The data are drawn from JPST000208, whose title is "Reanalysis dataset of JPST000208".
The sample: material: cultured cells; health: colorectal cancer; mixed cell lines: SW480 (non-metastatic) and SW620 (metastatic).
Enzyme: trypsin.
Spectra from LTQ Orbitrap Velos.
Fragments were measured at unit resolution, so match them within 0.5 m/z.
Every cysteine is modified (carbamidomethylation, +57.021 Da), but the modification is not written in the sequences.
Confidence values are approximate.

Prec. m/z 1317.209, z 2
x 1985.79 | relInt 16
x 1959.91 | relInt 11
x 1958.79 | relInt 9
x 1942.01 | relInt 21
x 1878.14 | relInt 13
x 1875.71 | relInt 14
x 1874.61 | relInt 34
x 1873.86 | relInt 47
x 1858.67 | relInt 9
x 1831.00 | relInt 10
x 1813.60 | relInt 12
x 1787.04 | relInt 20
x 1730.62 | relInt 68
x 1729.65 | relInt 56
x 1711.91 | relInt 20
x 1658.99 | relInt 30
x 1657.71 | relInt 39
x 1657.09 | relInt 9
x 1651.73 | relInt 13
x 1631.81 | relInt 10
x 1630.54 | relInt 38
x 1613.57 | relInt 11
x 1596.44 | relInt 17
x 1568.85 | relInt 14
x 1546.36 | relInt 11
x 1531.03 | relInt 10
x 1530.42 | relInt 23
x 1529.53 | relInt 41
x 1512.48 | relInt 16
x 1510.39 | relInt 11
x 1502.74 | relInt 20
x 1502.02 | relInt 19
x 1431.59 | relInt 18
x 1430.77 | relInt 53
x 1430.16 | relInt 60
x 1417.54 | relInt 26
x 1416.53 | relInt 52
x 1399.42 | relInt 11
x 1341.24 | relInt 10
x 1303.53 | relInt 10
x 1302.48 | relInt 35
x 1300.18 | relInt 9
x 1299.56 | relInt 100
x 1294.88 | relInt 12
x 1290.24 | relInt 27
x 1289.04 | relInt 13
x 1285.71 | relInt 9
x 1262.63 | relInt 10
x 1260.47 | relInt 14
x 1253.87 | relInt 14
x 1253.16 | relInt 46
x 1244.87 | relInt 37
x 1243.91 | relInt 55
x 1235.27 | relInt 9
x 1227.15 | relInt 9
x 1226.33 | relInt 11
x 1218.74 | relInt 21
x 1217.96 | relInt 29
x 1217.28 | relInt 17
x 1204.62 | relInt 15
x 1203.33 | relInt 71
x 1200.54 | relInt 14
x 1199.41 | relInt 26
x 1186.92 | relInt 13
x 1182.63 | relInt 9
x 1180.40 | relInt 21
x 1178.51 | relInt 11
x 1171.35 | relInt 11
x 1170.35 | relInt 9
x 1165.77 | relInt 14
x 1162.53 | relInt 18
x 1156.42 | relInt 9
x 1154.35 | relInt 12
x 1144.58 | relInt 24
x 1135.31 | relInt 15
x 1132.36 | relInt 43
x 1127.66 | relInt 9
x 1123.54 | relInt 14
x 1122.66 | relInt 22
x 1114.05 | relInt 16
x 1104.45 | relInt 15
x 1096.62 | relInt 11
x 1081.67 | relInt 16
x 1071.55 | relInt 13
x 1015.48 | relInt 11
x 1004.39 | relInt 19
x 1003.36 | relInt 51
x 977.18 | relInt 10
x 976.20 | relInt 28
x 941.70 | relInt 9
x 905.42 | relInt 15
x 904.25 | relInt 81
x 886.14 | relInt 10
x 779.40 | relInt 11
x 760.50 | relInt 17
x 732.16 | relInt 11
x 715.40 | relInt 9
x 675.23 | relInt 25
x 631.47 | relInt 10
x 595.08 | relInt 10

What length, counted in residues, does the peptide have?
23 residues.

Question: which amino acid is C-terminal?
K, lysine.

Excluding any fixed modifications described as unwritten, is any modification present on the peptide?
The answer is no.

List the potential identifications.
LFEKLESEKLNVAEVTQSEIAQK
Reliability: 99%
Runners-up: -

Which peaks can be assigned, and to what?
y6 675.23; y8 904.25; y9 1003.36; y10 1132.36; y11 1203.33; y12 1302.48; y13 1416.53; y14 1529.53; y15 1657.71; y17 1873.86; y20++ 1122.66; y21++ 1186.92; y22++ 1260.47; b8 976.20; b9 1104.45; b10 1217.28; b12 1430.77; b14 1630.54; b15 1729.65; b17 1958.79; b22++ 1243.91; y18-NH3 1985.79; b10-H2O 1199.41; b14-NH3 1613.57; a6 732.16; y8 13C 905.42; b8 13C 977.18; y9 13C 1004.39; y12 13C 1303.53; y13 13C 1417.54; b12 13C 1431.59; y14 13C 1530.42; b15 13C 1730.62; b17 13C 1959.91

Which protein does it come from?
Alpha-parvin (PARVA, Q9NVD7), residues 132 to 154.

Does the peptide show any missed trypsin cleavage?
The count is 2, after K4 and K9.